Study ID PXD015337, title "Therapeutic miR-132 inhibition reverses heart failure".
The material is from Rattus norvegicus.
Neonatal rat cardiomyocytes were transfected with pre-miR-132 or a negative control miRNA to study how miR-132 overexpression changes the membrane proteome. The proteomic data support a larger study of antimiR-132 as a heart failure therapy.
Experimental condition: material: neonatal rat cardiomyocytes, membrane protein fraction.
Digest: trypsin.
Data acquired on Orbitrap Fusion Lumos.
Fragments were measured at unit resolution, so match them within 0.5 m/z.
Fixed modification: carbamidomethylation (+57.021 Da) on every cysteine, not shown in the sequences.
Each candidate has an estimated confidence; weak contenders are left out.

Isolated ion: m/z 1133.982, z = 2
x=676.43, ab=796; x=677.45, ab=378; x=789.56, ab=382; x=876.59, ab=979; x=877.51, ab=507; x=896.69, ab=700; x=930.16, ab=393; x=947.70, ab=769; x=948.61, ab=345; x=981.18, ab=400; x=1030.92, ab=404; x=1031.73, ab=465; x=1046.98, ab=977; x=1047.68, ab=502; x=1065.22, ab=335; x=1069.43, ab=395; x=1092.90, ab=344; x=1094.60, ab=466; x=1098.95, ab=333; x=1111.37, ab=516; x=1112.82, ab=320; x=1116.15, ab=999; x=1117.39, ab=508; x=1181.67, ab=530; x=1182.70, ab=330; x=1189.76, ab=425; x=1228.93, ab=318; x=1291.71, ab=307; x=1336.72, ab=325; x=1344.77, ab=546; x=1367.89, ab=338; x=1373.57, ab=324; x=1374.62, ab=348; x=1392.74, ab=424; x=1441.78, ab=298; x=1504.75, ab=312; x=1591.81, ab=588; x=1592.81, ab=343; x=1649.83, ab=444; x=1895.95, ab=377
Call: NQESCGSCYSFASLGMLEAR
Confidence in the match: 99%
Modified residues: only the fixed ones; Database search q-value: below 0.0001; Source protein: Dipeptidyl peptidase 1 (Ctsc, P80067); Organism: Rattus norvegicus; Stretches of unproven order: N1-E3, S4-G6, G15-R20
Assignments: 676.43 [y6]; 677.45 [y6 13C]; 789.56 [y7]; 876.59 [y8]; 877.51 [y8 13C]; 947.70 [y9]; 948.61 [y9 13C]; 1069.43 [b9-NH3]; 1094.60 [y10]; 1181.67 [y11]; 1182.70 [y11 13C]; 1344.77 [y12]; 1373.57 [b12-H2O]; 1504.75 [y13]; 1591.81 [y14]; 1592.81 [y14 13C]; 1895.95 [y17]